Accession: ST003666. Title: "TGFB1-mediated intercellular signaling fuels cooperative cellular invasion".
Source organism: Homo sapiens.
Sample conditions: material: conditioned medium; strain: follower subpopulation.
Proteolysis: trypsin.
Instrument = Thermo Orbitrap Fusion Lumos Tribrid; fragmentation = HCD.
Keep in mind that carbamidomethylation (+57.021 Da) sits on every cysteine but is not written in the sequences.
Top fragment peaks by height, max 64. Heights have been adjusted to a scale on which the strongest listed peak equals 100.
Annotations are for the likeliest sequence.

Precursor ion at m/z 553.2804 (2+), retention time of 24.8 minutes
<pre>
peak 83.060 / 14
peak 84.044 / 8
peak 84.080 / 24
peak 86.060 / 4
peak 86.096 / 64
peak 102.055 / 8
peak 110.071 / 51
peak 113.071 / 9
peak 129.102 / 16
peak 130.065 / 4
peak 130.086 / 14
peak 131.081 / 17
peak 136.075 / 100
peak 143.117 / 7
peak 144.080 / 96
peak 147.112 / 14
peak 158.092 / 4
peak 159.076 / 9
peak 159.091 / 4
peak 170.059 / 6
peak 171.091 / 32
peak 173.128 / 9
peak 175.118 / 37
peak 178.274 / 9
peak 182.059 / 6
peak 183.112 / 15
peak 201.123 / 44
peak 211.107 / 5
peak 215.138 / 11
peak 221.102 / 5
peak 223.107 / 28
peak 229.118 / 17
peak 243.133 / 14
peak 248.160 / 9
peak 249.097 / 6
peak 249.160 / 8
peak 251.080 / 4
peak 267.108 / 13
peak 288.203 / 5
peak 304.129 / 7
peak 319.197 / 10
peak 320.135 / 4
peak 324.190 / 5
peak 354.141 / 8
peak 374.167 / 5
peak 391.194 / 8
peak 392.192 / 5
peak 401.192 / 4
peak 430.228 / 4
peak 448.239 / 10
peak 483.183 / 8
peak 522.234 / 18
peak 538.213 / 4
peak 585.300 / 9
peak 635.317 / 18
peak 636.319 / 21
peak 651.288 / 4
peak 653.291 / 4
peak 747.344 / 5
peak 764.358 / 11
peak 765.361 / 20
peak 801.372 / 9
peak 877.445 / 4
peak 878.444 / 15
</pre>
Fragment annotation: 84.044 -> imm E-H2O, 86.096 -> imm L/I, 102.055 -> a1, 158.092 -> y1-NH3, 175.118 -> y1, 201.123 -> a2, 211.107 -> b2-H2O, 229.118 -> b2, 324.190 -> b3-H2O, 374.167 -> y3-NH3, 391.194 -> y3, 522.234 -> y4, 635.317 -> y5, 764.358 -> y6, 877.445 -> y7
Best hit: EVIEIMTDR [99%]
Mods: none; Elemental formula: C46H80N12O17S; Mass error: -2.0 ppm; Cleavages seen: 6 of 8; Measured neutral mass: 1104.546 Da; Termini: one end was not made by the enzyme